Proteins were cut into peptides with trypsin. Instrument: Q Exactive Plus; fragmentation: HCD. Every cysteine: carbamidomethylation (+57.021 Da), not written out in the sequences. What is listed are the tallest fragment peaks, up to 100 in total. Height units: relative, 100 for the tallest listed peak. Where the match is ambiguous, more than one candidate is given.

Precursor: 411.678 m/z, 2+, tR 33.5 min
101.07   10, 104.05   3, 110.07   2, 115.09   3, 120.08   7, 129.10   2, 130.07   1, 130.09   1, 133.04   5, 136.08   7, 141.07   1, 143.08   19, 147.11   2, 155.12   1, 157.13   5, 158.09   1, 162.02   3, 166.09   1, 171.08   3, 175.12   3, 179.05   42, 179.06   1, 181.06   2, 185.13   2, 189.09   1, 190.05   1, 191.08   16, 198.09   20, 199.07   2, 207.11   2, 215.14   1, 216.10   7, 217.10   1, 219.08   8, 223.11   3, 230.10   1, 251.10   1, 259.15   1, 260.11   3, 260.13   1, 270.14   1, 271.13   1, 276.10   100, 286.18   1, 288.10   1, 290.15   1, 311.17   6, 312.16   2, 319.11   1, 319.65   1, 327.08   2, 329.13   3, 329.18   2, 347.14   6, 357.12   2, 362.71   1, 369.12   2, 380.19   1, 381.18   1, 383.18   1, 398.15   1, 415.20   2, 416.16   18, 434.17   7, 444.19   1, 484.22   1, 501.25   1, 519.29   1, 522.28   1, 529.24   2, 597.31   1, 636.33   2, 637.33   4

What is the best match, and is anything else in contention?
SMQSIPC
ID confidence: 0.95

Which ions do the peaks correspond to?
ion	m/z
immonium Q	101.07
immonium M	104.05
immonium C(cam)	133.04
y1	179.05
a2	191.08
int QS-H2O	198.09
int QS	216.10
b2	219.08
int MQ	260.11
y2	276.10
int QSI-H2O	311.17
b3-H2O	329.13
int QSI	329.18
b3	347.14
b4-H2O	416.16
b4	434.17
b5-H2O	529.24

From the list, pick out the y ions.
y1 and y2.

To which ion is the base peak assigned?
The peak at m/z 276.10 comes from y2, that is, the last 2 residues (PC), charge 1+.

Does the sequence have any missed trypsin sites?
No site was missed.

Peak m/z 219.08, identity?
m/z 219.08 is identified as b2, representing the first 2 residues (SM), charge 1+.